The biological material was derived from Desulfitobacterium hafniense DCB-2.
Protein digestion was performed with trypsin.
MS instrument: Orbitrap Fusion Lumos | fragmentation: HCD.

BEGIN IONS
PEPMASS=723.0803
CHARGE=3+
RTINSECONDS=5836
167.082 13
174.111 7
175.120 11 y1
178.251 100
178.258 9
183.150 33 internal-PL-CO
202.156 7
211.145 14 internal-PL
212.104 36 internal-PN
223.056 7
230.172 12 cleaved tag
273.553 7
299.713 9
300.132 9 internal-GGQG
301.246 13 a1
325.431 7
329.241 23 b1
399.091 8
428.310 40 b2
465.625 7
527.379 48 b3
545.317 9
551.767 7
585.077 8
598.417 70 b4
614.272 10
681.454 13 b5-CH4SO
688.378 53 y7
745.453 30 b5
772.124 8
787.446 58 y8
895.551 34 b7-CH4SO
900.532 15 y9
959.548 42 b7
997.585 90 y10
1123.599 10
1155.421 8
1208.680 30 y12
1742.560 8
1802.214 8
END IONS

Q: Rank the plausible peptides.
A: (tmt)-VVVAM(ox)VDPNPLVGGQGITR
Confidence: confident, 99%